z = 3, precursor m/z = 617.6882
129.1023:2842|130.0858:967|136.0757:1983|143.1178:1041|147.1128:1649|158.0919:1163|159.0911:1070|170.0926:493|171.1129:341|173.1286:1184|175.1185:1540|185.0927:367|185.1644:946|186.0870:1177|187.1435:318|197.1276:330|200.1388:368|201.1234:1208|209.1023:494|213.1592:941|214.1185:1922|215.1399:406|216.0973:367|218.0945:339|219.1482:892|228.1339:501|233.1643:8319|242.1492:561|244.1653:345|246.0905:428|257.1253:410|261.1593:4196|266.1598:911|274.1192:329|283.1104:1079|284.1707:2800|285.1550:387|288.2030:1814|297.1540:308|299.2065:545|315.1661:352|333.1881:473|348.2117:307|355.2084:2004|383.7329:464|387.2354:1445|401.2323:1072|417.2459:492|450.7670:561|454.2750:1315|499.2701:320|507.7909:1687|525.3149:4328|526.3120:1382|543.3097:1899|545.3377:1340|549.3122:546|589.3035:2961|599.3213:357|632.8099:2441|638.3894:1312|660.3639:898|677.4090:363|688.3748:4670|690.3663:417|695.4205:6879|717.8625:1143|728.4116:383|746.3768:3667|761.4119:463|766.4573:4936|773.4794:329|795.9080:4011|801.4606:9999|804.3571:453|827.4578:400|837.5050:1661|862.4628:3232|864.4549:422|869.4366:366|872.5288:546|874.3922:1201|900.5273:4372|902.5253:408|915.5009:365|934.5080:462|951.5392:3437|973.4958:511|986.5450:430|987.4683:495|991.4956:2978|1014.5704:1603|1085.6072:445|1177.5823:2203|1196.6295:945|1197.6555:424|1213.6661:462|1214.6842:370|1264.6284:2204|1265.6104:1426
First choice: FGRLDVLVNAAGIAVAHK
Confidence: 90%
Modifications: none; Formula: C84H139N25O22; Backbone bonds with an ion: 13 of 17; Protein: 3-hydroxyacyl-CoA dehydrogenase type-2 (100114736, A0A7M7G9I7); Protein positions: 76-93; Taxon: Nasonia vitripennis; Residues the ladder does not order: F1-D5
Assignments: 147.1128 y1 | 284.1707 y2 | 355.2084 y3 | 454.2750 y4 | 525.3149 y5 | 638.3894 y6 | 695.4205 y7 | 348.2117 y7^2+ | 766.4573 y8 | 383.7329 y8^2+ | 837.5050 y9 | 951.5392 y10 | 589.3035 b5 | 688.3748 b6 | 801.4606 b7 | 401.2323 b7^2+ | 900.5273 b8 | 450.7670 b8^2+ | 1014.5704 b9 | 507.7909 b9^2+ | 1085.6072 b10 | 543.3097 b10^2+ | 1213.6661 b12 | 129.1023 y1-18 | 130.0858 y1-17 | 266.1598 y2-18 | 934.5080 y10-17 | 499.2701 b9-17^2+ | 1196.6295 b12-17 | 872.5288 a8 | 143.1178 internal GI-28 | 158.0919 internal NA-28 | 171.1129 internal GI | 185.1644 internal VL-28 | 186.0870 internal NA | 209.1023 internal AH | 213.1592 internal VL | 214.1185 internal VN | 242.1492 internal AGI | 257.1253 internal NAA | 285.1550 internal VNA
Probably co-isolated: LFVGGLSWETTDKELR, 3+, precursor 617.66. Ions: 175.1185 y1 | 261.1593 b2 | 288.2030 y2 | 417.2459 b4 | 545.3377 y4 | 660.3639 y5 | 761.4119 y6 | 862.4628 y7 | 1177.5823 y9

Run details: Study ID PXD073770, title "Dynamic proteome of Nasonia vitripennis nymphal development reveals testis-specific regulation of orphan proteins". Sampled organism(s): Nasonia vitripennis. Proteins were cut into peptides with trypsin. Spectrometer: Q Exactive HF.